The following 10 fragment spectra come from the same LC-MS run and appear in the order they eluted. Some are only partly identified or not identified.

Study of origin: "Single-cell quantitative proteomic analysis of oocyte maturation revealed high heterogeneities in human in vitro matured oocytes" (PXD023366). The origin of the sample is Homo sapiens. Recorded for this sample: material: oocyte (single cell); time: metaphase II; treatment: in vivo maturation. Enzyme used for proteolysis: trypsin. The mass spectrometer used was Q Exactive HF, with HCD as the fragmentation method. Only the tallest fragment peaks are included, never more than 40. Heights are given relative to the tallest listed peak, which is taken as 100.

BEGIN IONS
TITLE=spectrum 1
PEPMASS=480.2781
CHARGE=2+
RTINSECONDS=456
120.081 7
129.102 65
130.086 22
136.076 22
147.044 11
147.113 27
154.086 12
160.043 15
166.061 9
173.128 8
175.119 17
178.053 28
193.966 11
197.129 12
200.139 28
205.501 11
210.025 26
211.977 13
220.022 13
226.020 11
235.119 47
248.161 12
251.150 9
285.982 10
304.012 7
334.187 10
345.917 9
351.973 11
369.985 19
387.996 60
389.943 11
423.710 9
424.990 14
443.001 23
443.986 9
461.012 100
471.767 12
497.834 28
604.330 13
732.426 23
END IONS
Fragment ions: {"147.113": "y1", "248.161": "y2", "604.330": "y5", "732.426": "y6", "129.102": "y1-H2O", "130.086": "y1-NH3", "200.139": "a2", "471.767": "p-NH3 2+"}
Best hit: NLKNEITK
Confidence: 85%
Close rivals: other, probability 15%

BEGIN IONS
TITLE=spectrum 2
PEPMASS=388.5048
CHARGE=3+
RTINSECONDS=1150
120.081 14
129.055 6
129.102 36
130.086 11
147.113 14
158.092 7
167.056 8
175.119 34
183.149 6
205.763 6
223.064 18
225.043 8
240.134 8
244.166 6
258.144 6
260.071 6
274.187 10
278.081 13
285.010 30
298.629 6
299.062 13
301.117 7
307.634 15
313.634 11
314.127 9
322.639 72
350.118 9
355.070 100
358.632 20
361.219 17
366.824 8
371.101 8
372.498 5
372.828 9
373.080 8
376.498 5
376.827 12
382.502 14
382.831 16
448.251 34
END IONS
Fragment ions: {"175.119": "y1", "274.187": "y2", "361.219": "y3", "448.251": "y4", "301.117": "y5 2+", "158.092": "y1-NH3", "382.502": "p-H2O 3+", "382.831": "p-NH3 3+", "120.081": "imm(F)"}
Best hit: QSFLSDSSVR with a calcium ion in place of two protons (+37.947 Da); the site is not settled
Confidence: 90%

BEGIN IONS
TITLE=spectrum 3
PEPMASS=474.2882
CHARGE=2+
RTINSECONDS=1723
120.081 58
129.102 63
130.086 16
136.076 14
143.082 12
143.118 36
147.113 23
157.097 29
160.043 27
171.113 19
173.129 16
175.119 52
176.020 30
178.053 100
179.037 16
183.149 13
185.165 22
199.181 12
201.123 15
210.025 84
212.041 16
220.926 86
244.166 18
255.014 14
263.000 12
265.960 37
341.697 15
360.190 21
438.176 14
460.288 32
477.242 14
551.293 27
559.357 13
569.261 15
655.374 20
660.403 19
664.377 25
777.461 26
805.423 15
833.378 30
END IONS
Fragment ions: {"175.119": "y1", "551.293": "y4", "664.377": "y5", "777.461": "y6", "171.113": "b2", "143.118": "a2", "136.076": "imm(Y)"}
Best hit: AVLLVNYR
Confidence: 98%

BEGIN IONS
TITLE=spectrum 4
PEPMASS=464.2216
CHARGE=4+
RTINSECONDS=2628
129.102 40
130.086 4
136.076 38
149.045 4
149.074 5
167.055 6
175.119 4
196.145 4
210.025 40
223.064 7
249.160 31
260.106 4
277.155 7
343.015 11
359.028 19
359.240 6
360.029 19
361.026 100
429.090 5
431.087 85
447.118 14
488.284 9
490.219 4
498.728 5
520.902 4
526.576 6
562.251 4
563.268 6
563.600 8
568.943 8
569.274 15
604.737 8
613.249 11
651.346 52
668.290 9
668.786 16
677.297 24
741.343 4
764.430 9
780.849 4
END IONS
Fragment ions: {"677.297": "y11 2+", "741.343": "y12 2+", "260.106": "b2", "562.251": "b9 2+", "129.102": "y1-H2O", "130.086": "y1-NH3", "668.290": "y11-H2O 2+", "668.786": "y11-NH3 2+"}
Best hit: MQLKPMEINPEMLNK with a calcium ion in place of two protons (+37.947 Da) (unlocalised)
Confidence: 35%
Close rivals: other, probability 65%

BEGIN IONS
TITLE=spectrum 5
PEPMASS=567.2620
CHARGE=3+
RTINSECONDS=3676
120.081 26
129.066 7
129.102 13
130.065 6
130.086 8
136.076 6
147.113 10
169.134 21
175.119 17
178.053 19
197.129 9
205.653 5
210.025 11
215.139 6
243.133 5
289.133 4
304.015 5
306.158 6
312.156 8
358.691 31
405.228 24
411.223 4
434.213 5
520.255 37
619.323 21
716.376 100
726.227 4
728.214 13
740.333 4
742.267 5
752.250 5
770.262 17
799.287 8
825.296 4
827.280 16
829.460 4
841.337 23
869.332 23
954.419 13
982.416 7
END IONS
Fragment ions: {"175.119": "y1", "306.158": "y2", "405.228": "y3", "520.255": "y4", "619.323": "y5", "716.376": "y6", "358.691": "y6 2+", "829.460": "y7", "129.066": "b2", "289.133": "y2-NH3", "169.134": "internal PV-CO", "197.129": "internal PV", "312.156": "internal PVD", "411.223": "internal PVDV"}
Best hit: GAEEMETVIPVDVMR and an aluminium ion in place of three protons (+23.958 Da), position not fixed by the fragments
Confidence: 90%

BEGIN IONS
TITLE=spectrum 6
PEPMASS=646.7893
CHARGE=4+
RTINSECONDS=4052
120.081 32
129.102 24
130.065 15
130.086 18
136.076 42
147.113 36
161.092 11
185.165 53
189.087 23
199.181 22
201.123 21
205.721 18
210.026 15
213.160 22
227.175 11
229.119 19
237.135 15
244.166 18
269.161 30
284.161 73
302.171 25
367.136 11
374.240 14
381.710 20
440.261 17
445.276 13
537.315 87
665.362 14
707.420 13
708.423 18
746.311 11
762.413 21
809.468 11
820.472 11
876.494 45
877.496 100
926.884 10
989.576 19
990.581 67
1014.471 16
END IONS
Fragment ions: {"147.113": "y1", "374.240": "y3", "665.362": "y5", "762.413": "y6", "381.710": "y6 2+", "213.160": "b2", "129.102": "y1-H2O", "130.086": "y1-NH3", "185.165": "a2", "136.076": "imm(Y)"}
Best hit: LVEYDIDEVVYDEDSPYQNIK, carrying a calcium ion in place of two protons (+37.947 Da) at an undetermined site
Confidence: 40%
Close rivals: other, probability 60%

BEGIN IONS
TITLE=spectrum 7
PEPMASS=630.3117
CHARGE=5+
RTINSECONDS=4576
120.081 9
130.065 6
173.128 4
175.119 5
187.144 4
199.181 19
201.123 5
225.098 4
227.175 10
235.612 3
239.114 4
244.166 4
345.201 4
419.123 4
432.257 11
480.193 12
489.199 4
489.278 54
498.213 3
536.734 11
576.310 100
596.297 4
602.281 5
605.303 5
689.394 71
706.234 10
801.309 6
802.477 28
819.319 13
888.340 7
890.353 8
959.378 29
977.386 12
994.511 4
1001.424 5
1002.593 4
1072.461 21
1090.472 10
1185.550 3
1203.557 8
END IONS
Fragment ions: {"175.119": "y1", "977.386": "b9", "1090.472": "b10", "1203.557": "b11", "959.378": "b9-H2O", "1072.461": "b10-H2O", "1185.550": "b11-H2O", "120.081": "imm(F)"}
Best hit: SELSGNMEELILALFMPPTYYDAWSLR picked at isotope +1
Confidence: 60%
Close rivals: other, probability 40%

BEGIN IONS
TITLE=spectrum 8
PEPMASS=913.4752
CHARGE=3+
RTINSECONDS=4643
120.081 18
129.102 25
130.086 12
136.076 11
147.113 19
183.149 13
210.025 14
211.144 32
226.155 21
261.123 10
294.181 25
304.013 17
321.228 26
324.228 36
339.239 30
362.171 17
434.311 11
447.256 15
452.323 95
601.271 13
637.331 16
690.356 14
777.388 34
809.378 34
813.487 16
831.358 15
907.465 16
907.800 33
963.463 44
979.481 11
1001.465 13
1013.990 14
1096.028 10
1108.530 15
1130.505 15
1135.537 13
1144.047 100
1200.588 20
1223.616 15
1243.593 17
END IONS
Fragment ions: {"147.113": "y1", "294.181": "y2", "637.331": "y6", "831.358": "y8", "1001.465": "y10", "1130.505": "y11", "1243.593": "y12", "963.463": "y20 2+", "1013.990": "y21 2+", "1144.047": "y23 2+", "1200.588": "y24 2+", "226.155": "b2", "339.239": "b3", "452.323": "b4", "813.487": "b7", "129.102": "y1-H2O", "130.086": "y1-NH3", "1135.537": "y23-NH3 2+", "321.228": "b3-H2O", "434.311": "b4-H2O", "447.256": "b8-NH3 2+", "907.465": "p-H2O 3+", "907.800": "p-NH3 3+", "183.149": "internal PL-CO", "211.144": "internal PL", "261.123": "internal PY", "324.228": "internal PLL", "362.171": "internal PYT", "120.081": "imm(F)", "136.076": "imm(Y)"}
Best hit: KPLLPYTPGSDVAGVIEAVGDNASAFK and a sodium ion in place of a proton (+21.982 Da), position not fixed by the fragments
Confidence: 40%
Close rivals: other, probability 60%

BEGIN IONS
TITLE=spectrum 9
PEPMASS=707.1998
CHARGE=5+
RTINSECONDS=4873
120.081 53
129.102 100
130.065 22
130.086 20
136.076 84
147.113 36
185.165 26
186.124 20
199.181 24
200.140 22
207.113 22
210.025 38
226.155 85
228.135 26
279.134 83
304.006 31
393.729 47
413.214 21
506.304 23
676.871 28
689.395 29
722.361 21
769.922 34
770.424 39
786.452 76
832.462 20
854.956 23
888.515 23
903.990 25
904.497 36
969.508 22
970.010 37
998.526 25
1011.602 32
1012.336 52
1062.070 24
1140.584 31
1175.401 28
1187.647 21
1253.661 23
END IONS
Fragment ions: {"147.113": "y1", "689.395": "y6", "786.452": "y7", "393.729": "y7 2+", "1011.602": "y9", "506.304": "y9 2+", "722.361": "b6", "903.990": "b15 2+", "969.508": "b16 2+", "1062.070": "b18 2+", "129.102": "y1-H2O", "130.086": "y1-NH3", "207.113": "a2", "120.081": "imm(F)", "136.076": "imm(Y)", "904.497": "b15 2+ M+1", "970.010": "b16 2+ M+1"}
Best hit: SFARPYFPDLLRMIVMGKNLGIPKPFGPQIK picked at isotope +1
Confidence: 85%
Close rivals: other, probability 15%

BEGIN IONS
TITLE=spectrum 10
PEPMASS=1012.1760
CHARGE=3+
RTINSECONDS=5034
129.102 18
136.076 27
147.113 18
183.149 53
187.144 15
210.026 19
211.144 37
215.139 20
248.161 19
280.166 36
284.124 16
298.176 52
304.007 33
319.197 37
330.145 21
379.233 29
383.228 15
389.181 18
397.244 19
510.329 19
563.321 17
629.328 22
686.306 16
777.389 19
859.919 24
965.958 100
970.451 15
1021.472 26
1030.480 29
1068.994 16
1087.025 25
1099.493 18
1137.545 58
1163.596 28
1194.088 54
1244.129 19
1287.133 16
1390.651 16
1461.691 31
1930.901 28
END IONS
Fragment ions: {"147.113": "y1", "248.161": "y2", "319.197": "y3", "563.321": "y5", "970.451": "y8", "1099.493": "y9", "1390.651": "y11", "1461.691": "y12", "859.919": "y15 2+", "1930.901": "y17", "965.958": "y17 2+", "1030.480": "y18 2+", "1087.025": "y19 2+", "1137.545": "y20 2+", "1194.088": "y21 2+", "1287.133": "y23 2+", "129.102": "y1-H2O", "1021.472": "y18-H2O 2+", "330.145": "b3-H2O", "629.328": "b6-H2O", "183.149": "internal PL-CO", "187.144": "internal LT-CO", "211.144": "internal PL", "215.139": "internal LT", "280.166": "internal SPL-H2O", "298.176": "internal SPL", "397.244": "internal PLSV", "510.329": "internal PLSVL", "136.076": "imm(Y)"}
Best hit: YSPLSVLTIEPDGSIAYKEYEDMIATK picked at isotope +1
Confidence: 99%